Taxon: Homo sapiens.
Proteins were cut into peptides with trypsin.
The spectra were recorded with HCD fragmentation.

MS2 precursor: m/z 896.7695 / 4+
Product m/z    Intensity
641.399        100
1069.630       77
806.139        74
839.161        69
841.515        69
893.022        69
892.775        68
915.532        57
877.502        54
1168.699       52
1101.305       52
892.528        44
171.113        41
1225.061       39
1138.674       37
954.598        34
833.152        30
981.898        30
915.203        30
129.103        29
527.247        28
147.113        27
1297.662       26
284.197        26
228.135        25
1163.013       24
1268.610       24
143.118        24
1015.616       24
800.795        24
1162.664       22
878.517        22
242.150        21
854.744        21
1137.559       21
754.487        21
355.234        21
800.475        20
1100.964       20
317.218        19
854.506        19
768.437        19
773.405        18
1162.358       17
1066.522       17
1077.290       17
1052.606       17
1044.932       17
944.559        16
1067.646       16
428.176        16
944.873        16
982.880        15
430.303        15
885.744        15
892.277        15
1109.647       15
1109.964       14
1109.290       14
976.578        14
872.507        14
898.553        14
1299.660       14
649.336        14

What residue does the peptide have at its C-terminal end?
Lysine (K)

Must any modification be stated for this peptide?
No modifications to list.

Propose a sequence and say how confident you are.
{"VALAVSLNLRTFLRLQPHSNGKVDLSLPNIGIK": "90%"}

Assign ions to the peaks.
y6 = 641.399, y10 = 1069.630, b22+++ = 806.139, b23+++ = 839.161, y8 = 841.515, p-NH3++++ 2nd isotope = 893.022, p-NH3++++ isotope = 892.775, b25+++ isotope = 915.532, b24+++ = 877.502, y11 = 1168.699, y30+++ isotope = 1101.305, p-NH3++++ = 892.528, b2 = 171.113, y9 = 954.598, b27+++ = 981.898, b25+++ = 915.203, y1-H2O = 129.103, y1 = 147.113, b3 = 284.197, int LN = 228.135, a2 = 143.118, b18++ = 1015.616, int LQ = 242.150, y7 = 754.487, b4 = 355.234, y30+++ = 1100.964, y3 = 317.218, y32+++ = 1162.358, y29+++ = 1077.290, y10-NH3 = 1052.606, y4 = 430.303, p-H2O++++ = 892.277, b16++ = 898.553

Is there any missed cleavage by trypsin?
Number missed: 3, directly after R10, R14 and K22.